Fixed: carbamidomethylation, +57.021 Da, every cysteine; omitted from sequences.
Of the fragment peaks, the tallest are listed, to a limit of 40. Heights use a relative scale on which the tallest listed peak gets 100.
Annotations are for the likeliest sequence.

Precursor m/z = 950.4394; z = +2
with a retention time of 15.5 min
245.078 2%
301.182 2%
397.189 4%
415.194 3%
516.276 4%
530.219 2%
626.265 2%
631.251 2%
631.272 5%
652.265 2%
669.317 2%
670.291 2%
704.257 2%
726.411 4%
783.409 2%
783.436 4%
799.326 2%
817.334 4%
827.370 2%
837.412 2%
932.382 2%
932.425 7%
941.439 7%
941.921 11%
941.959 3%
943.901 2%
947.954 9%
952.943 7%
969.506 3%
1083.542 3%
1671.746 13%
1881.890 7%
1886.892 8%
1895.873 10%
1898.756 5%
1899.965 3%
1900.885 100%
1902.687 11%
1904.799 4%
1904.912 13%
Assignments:
- 301.18: y3
- 516.28: y5
- 726.41: y7
- 783.44: y8
- 969.51: y10
- 1083.54: y11
- 1671.75: y16
- 415.19: b3
- 530.22: b4
- 631.27: b5
- 817.33: b7
- 827.37: y16-H2O^2
- 397.19: b3-H2O
- 670.29: b6-H2O
- 799.33: b7-H2O
- 941.44: precursor-H2O^2
- 941.92: precursor-NH3^2
Leading candidate: EVWDTGENGEGPLSQGPK, 99%
Modified residues: none | Calculated mass: 1898.8646 Da | Error: -0.2 ppm | Share of listed intensity explained: 26% | Cleavages seen: 10 of 17 | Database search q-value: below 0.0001 | Stretches of unproven order: E1-V2, G6-E7, G9-E10, P12-L13, S14-Q15, G16-K18

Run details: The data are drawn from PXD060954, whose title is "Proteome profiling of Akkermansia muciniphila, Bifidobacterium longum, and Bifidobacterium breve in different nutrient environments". organism=Akkermansia muciniphila ATCC BAA-835. The study asks how glycans shape growth and protein expression of Akkermansia muciniphila, Bifidobacterium breve and Bifidobacterium longum in monoculture and pairwise co-culture. Cultures were grown anaerobically for 24 h in BHI base medium alone or with glucose + N-acetylglucosamine, mucin or arabinoxylan, with three biological replicates each, and analysed by label-free proteomics. Recorded for this sample: strain: ATCC BAA-835; treatment: monoculture; medium: BHI base medium; material: cell pellet; time: 24 h. Protein digestion was performed with trypsin. Acquisition was done on timsTOF Pro.